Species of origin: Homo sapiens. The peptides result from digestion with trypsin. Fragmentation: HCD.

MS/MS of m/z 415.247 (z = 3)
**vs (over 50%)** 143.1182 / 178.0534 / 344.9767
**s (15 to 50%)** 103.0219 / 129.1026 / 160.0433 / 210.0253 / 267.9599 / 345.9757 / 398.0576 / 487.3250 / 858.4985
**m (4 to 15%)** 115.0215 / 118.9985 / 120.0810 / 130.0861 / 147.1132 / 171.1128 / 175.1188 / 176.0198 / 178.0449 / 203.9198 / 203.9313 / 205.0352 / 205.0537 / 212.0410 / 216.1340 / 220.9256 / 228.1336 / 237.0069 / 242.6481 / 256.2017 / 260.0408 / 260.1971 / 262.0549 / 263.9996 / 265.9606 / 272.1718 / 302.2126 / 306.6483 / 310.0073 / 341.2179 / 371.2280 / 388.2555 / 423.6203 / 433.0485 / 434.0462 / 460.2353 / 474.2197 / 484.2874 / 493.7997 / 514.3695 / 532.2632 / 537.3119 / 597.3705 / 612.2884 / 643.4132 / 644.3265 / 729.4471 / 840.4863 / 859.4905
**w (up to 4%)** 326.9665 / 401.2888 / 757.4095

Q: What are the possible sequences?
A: GLSKEEIVQLK (0.99)

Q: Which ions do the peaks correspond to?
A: 129.1026 y1-H2O | 130.0861 y1-NH3 | 143.1182 a2 | 147.1132 y1 | 171.1128 b2 | 260.1971 y2 | 341.2179 internal IVQ | 371.2280 y3-NH3 | 388.2555 y3 | 474.2197 internal SKEE | 487.3250 y4 | 493.7997 y8^2 | 537.3119 y9^2 | 644.3265 b6 | 729.4471 y6 | 757.4095 b7 | 840.4863 y7-H2O | 858.4985 y7

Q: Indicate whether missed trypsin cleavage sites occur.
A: The number of missed sites is 1: after K4.